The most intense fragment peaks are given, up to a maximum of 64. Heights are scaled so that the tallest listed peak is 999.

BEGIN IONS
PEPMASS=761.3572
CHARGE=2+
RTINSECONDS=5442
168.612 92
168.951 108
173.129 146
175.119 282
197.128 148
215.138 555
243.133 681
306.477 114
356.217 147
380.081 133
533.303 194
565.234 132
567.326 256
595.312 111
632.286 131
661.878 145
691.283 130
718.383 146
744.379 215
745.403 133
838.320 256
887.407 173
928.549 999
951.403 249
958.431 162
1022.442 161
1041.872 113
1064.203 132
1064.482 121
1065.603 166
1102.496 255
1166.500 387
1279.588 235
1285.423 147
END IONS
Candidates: {"IELGSAIM(ox)EEEER": "confident, 99%"}
Formula: C62H104N16O26S | Theoretical neutral mass: 1520.7028 Da | Mass error: -2.0 ppm | Backbone bonds with an ion: 7 of 12 | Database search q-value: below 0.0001 | Protein: Cell shape-determining protein MreB (mreB, O67013) | Species: Aquifex aeolicus | Precursor neutral mass: 1520.700 Da | Order not shown by the fragments: I1-E2, G4-S5
Matched peaks: 175.119 = y1+, 691.283 = y5+, 838.320 = y6+, 951.403 = y7+, 1022.442 = y8+, 1166.500 = y10+, 1279.588 = y11+, 243.133 = b2+, 356.217 = b3+, 887.407 = y7-CH4SO+, 1102.496 = y10-CH4SO+, 215.138 = a2+

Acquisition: The sample was sourced from Aquifex aeolicus. The sample: strain: VF5; material: cells; medium: SME mineral medium with thiosulfate under H2/CO2; time: late exponential phase; extract: total protein extract (5% SDS), S-Trap digestion. Proteolytic enzyme: trypsin. MS instrument: Q Exactive | fragmentation: HCD.